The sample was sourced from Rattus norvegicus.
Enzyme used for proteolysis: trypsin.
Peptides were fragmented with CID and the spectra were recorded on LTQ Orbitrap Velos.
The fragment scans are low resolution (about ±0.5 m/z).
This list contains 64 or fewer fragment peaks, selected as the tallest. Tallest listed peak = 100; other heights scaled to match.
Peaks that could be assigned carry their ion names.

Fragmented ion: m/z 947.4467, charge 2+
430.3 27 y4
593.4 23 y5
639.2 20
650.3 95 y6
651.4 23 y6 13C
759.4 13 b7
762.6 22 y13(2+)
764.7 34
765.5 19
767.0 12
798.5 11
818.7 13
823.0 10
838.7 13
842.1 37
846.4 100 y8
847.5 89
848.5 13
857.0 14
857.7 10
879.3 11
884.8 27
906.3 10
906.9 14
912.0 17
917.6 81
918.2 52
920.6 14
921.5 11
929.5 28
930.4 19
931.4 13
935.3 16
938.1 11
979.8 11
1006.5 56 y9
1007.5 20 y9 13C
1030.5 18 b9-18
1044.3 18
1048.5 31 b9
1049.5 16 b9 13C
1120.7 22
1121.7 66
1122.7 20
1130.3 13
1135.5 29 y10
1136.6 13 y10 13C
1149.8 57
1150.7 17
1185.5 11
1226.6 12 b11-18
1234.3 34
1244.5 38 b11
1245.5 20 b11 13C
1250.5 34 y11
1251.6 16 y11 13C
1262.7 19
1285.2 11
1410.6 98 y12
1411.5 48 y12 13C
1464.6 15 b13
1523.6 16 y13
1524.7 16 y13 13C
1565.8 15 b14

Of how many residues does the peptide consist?
The peptide is 17 residues long.

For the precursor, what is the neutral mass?
A neutral mass of 1892.879 Da follows from (m/z − 1.00728) × 2.

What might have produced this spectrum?
SLGLIC(+57.02)DEC(+57.02)PVGYTGPR 0.99

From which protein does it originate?
Laminin subunit alpha 2 (Lama2, A0A8I5ZPP7), residues 914 to 930; it is shared, with other genes numbering 1.

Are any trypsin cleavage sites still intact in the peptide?
The peptide contains none.

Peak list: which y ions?
y4, y5, y6, y8, y9, y10, y11, y12 and y13.